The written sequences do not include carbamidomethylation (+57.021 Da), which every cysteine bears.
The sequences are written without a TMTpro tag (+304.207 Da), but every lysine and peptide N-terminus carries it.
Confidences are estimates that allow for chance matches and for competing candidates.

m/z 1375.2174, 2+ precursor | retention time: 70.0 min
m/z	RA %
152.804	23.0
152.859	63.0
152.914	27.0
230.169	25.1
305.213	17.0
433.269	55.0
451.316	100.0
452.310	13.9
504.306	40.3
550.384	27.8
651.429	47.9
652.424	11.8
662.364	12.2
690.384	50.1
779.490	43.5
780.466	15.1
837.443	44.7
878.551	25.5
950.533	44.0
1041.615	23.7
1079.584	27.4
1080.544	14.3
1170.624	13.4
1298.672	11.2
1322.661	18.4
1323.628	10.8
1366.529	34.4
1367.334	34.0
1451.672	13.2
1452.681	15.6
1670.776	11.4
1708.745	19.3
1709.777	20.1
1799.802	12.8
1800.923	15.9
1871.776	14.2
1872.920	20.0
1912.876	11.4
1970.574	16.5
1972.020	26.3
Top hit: QAWFIENEEQEYVQTVK (99%)
PTMs: only the fixed ones; Molecular formula: C113[13C]14H191N25[15N]4O38; Calculated monoisotopic mass: 2748.4256 Da; Intensity explained: 53%; Bond coverage: 13 of 16; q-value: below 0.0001; Protein: Annexin A1 (ANXA1, P04083); Neutral mass: 2748.420 Da
Fragment ions: [(305.21, "intact tag"), (433.27, "b_1"), (451.32, "y_1"), (504.31, "b_2"), (550.38, "y_2"), (651.43, "y_3"), (690.38, "b_3"), (779.49, "y_4"), (837.44, "b_4"), (878.55, "y_5"), (950.53, "b_5"), (1041.62, "y_6"), (1079.58, "b_6"), (1322.66, "b_8")]

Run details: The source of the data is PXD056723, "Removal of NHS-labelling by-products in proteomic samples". The study covers Homo sapiens and Bos taurus. Protease for the digest: trypsin. Instrument = Orbitrap Ascend; fragmentation = HCD.